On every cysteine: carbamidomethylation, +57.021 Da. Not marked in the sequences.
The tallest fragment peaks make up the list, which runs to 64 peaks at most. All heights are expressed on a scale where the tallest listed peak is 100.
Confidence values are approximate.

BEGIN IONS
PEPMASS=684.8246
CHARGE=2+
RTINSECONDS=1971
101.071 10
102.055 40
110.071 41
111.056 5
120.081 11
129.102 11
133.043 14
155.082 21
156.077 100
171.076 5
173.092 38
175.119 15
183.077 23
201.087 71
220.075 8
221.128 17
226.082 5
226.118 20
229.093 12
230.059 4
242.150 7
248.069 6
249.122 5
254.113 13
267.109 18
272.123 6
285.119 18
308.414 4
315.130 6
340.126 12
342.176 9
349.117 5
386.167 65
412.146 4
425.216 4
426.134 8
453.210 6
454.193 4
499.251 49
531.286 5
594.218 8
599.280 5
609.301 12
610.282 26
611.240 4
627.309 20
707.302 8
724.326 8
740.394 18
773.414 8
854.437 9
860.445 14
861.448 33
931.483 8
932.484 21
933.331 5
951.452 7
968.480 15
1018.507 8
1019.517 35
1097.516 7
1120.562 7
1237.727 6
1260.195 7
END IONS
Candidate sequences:
- EAAENNLQITEH (almost certain)
Modifications: none; Chemical formula: C56H89N17O23; Error: +2.1 ppm; Intensity explained: 64%; Observed mass: 1367.635 Da; Termini: one end was not made by the enzyme
Ion assignments:
immonium Q	101.071
a1	102.055
immonium H	110.071
y1	156.077
a2	173.092
b2-18	183.077
b2	201.087
int NN	229.093
int LQ	242.150
b3-18	254.113
y2-18	267.109
b3	272.123
y2	285.119
int AEN	315.130
int NNL	342.176
y3	386.167
y4	499.251
y5-18	609.301
y5-17	610.282
b6-18	611.240
y5	627.309
b7-18	724.326
y6	740.394
y7	854.437
y8-17	951.452
y8	968.480
y9	1097.516

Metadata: Derived from Schistosoma mansoni. The sample: material: esophageal fragment; time: adult, 45 days after mouse infection. enzyme=trypsin.